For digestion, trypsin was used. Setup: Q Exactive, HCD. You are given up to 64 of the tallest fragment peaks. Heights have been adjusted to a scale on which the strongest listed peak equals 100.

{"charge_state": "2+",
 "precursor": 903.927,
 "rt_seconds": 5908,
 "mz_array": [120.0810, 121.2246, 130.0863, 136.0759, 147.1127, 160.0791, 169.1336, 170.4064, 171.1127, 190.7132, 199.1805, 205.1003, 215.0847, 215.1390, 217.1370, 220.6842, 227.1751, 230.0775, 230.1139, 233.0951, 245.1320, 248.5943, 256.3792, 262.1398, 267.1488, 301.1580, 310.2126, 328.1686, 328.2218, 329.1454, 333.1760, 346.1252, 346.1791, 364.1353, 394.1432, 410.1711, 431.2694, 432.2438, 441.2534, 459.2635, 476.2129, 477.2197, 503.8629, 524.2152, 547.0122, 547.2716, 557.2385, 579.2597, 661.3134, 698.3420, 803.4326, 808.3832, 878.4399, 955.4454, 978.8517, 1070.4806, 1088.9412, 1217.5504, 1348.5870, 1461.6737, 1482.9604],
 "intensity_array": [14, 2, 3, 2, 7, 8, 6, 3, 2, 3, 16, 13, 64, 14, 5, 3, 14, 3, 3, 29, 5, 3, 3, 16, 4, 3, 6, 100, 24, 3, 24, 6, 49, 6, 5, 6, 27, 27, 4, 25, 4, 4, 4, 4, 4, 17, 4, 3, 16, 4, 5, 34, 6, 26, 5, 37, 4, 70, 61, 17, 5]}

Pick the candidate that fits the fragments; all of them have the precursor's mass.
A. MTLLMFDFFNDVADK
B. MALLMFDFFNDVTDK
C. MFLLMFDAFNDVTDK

Chosen: A (MTLLMFDFFNDVADK). Totals of matched b and y ions: 15 for A, 2 for B and 2 for C.

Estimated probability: 99%
Fragment matches:
y1 +K 147.1127
y2 +D 262.1398
y3 +A 333.1760
y4 +V 432.2438
y5 +D 547.2716
y6 +N 661.3134
y7 +F 808.3832
y8 +F 955.4454
y9 +D 1070.4806
y10 +F 1217.5504
y11 +M 1348.5870
y12 +L 1461.6737
b2 +MT 233.0951
b3 +L 346.1791
b4 +L 459.2635
y1-NH3 130.0863
b2-H2O 215.0847
b3-H2O 328.1686
b4-H2O 441.2534
a2 205.1003
a4 431.2694
int. VA 171.1127
int. LL-CO 199.1805
int. TL 215.1390
int. LM-CO 217.1370
int. LL 227.1751
int. ND 230.0775
int. LM 245.1320
int. TLL-H2O 310.2126
int. TLL 328.2218
int. NDV 329.1454
int. MFD 394.1432
int. FDF 410.1711
int. FNDV 476.2129
int. DFFN 524.2152
int. FDFF 557.2385
imm F 120.0810